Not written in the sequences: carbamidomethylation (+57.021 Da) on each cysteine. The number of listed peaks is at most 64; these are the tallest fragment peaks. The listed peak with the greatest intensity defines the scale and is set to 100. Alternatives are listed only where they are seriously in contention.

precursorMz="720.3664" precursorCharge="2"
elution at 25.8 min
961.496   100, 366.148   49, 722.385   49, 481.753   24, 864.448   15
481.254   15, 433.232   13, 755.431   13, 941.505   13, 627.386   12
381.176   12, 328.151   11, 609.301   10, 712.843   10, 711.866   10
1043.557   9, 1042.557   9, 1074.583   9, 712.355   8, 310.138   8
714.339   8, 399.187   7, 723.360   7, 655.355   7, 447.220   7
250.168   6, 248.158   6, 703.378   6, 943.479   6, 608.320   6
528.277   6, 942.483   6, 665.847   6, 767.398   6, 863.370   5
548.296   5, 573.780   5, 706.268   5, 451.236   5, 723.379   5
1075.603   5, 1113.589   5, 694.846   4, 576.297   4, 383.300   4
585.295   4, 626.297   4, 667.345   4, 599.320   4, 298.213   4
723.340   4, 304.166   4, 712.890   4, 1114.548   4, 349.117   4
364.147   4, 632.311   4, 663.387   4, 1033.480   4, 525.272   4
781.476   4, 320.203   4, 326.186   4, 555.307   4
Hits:
- MAYLPPKDFETK (90%)
Modified residues: none
Elemental formula: C67H102N14O19S
Mass error: +1.1 ppm
Share of listed intensity explained: 34%
Cleavages seen: 5 of 11
Residues the ladder does not order: M1-Y3, K7-E10, T11-K12
Peak assignments: {"248.158": "y2", "767.398": "y6", "864.448": "y7", "961.496": "y8", "481.254": "y8²⁺", "1074.583": "y9", "366.148": "b3", "943.479": "y8-H2O"}

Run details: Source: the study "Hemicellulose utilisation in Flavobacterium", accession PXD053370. The sample was obtained from Flavobacterium sp. F52. Sample conditions: strain: DSM2064 (UW101); material: whole cells; medium: minimal A medium with xyloglucan. Digestion was done with trypsin. Mass spectrometer: Orbitrap Fusion.